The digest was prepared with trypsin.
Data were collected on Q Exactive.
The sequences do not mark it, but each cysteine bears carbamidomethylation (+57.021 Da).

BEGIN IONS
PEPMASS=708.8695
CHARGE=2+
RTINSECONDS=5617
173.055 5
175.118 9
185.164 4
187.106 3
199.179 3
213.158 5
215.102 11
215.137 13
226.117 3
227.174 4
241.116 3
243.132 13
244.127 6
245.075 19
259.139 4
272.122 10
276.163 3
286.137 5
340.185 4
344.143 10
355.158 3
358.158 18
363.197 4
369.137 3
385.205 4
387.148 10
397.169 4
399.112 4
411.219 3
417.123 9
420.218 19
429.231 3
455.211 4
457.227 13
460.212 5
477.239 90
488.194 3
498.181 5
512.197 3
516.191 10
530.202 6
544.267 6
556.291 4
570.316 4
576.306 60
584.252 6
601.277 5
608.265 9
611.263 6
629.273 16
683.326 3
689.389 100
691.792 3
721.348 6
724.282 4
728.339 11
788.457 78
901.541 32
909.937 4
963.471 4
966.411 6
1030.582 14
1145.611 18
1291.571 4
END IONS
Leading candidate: GDVDEIVLVGGSTR
Match probability: 75%
Close rivals: nothing close
Assignments:
  173.055 b2+
  175.118 y1+
  185.164 internal IV-CO
  187.106 internal DV-CO
  213.158 internal IV
  215.102 internal DV
  215.137 internal EI-CO
  243.132 internal EI
  244.127 a3+
  245.075 internal DE
  259.139 y2-NH3+
  272.122 b3+
  276.163 y2+
  344.143 internal VDE
  358.158 internal DEI
  363.197 y3+
  369.137 b4-H2O+
  387.148 b4+
  420.218 y4+
  457.227 internal VDEI
  460.212 y5-NH3+
  477.239 y5+
  488.194 a5+
  498.181 b5-H2O+
  516.191 b5+
  576.306 y6+
  601.277 a6+
  611.263 b6-H2O+
  629.273 b6+
  689.389 y7+
  728.339 b7+
  788.457 y8+
  901.541 y9+
  1030.582 y10+
  1145.611 y11+